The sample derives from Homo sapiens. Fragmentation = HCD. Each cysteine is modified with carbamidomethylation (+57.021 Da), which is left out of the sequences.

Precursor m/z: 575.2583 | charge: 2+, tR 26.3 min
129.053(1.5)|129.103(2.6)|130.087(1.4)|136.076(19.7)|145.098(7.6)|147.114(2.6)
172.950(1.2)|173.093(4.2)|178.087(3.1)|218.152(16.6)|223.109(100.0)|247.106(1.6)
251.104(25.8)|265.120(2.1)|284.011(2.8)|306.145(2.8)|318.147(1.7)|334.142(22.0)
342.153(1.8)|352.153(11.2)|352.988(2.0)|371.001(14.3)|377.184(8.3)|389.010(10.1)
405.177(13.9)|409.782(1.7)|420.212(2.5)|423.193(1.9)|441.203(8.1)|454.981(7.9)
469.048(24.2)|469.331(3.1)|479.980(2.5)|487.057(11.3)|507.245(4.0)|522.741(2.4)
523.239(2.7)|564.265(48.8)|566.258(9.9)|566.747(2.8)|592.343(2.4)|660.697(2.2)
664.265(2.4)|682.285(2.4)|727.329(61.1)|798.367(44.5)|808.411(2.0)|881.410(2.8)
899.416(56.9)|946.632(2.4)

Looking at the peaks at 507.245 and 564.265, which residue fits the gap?
The gap amounts to 57.020; the matching residue is glycine (G) at residue mass 57.021.

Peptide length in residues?
Peptide length = 11 residues.

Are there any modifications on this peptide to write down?
None.

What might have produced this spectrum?
SYTAYGSSDAK (confidence 99%)

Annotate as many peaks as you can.
223.11 a2 | 727.33 y7 | 899.42 y9 | 564.27 y6 | 798.37 y8 | 251.10 b2 | 334.14 b3-H2O | 136.08 immonium Y | 218.15 y2 | 405.18 b4-H2O | 352.15 b3 | 566.26 p-H2O^2 | 441.20 y9-H2O^2 | 145.10 internal TA-CO | 173.09 internal TA | 507.25 y5 | 566.75 p-NH3^2 | 881.41 y9-H2O | 523.24 y10-H2O^2 isotope | 147.11 y1 | 129.10 y1-H2O | 420.21 y4 | 522.74 y10-H2O^2 | 265.12 internal YT | 423.19 b4 | 130.09 y1-NH3